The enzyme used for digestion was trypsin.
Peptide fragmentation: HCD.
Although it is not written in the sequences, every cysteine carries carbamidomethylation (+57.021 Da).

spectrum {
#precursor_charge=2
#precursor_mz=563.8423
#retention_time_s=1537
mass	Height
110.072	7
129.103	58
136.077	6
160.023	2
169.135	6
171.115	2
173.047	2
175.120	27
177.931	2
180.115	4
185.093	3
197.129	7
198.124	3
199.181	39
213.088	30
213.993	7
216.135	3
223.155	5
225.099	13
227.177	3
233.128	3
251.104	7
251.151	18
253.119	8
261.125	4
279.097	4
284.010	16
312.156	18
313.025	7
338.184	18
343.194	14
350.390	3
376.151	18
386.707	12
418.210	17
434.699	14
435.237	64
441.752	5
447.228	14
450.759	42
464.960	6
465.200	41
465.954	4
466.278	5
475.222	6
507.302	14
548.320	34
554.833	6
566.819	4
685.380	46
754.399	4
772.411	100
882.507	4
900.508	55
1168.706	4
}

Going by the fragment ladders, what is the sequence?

Precursor neutral mass is 1125.670 Da (m/z 563.8423, charge state 2+).

In the y series, reading runs from the C-terminus and begins at water plus a proton (19.018):
y1 175.120: +156.102 = R
y2 338.184: +163.064 = Y
y3 435.237: +97.053 = P
y4 548.320: +113.083 = L/I
y5 685.380: +137.060 = H
y6 772.411: +87.031 = S
y7 900.508: +128.097 = K
Interval from the last y ion to the full peptide (MH+): 226.17 = perhaps L/I + L/I

Together the steps give (226.17 Da)KSHLPYR, with each open stretch written as its mass. L is written for L/I.

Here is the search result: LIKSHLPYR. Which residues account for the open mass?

- LI: calculated 226.168, observed 226.17
Its calculated mass is 1125.666 Da, and the precursor gives 1125.670.

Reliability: very high, 99%
Peaks accounted for: 110.072 = imm H; 136.077 = imm Y; 175.120 = y1; 198.124 = int KS-H2O; 199.181 = a2; 216.135 = int KS; 223.155 = int HL-CO; 225.099 = int SH; 227.177 = b2; 233.128 = int PY-CO; 251.151 = int HL; 261.125 = int PY; 338.184 = y2; 343.194 = y5++; 386.707 = y6++; 418.210 = y3-NH3; 435.237 = y3; 441.752 = y7-H2O++; 450.759 = y7++; 466.278 = int IKSH; 507.302 = y8++; 548.320 = y4; 554.833 = prec-H2O++; 685.380 = y5; 754.399 = y6-H2O; 772.411 = y6; 900.508 = y7